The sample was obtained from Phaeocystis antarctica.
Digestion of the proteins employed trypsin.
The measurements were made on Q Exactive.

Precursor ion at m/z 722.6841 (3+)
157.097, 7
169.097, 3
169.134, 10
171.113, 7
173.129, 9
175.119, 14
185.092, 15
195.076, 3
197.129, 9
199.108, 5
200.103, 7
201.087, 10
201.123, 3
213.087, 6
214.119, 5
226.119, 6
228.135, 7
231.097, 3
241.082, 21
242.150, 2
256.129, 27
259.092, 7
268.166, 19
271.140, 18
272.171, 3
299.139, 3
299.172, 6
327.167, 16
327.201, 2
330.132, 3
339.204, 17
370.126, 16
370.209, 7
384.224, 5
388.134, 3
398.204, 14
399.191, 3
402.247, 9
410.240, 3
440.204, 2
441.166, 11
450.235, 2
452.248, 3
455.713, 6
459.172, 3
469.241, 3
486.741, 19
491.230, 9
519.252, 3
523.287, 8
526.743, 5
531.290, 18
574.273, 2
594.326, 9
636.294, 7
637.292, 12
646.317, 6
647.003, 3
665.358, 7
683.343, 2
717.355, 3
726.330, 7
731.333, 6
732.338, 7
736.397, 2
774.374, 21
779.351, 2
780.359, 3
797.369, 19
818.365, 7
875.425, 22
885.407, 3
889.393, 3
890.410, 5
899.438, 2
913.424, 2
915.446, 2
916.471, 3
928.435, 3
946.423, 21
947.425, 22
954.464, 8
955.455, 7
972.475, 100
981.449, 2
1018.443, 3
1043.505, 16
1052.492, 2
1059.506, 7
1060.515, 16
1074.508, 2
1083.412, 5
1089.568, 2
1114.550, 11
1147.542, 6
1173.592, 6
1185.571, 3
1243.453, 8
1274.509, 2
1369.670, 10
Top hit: EEEAPVAAP[+15.9949]AAAAPTGADEQVR 0.75
Peak identities: int(AP[+15.9949]-CO) 157.097; int(AP) 169.097; int(PV-CO) 169.134; int(VA) 171.113; y1 175.119; int(AP[+15.9949]) 185.092; int(PV) 197.129; int(PT) 199.108; int(EA) 201.087; int(AAA) 214.119; int(QV) 228.135; a2 231.097; b2-H2O 241.082; int(VAA) 242.150; int(AAP[+15.9949]) 256.129; b2 259.092; int(APV) 268.166; int(AAP[+15.9949]A) 327.167; int(EEA) 330.132; int(APVA) 339.204; b3-H2O 370.126; b3 388.134; int(P[+15.9949]AAAA) 398.204; y3 402.247; b4-H2O 441.166; int(PVAAP[+15.9949]) 452.248; b4 459.172; y9++ 486.741; int(PVAAP[+15.9949]A) 523.287; y4 531.290; y5 646.317; y6 717.355; b7 726.330; y7 774.374; b8-H2O 779.351; b8 797.369; y8 875.425; y9-NH3 955.455; y9 972.475; b10 981.449; y10 1043.505; b11 1052.492; y11 1114.550; y14 1369.670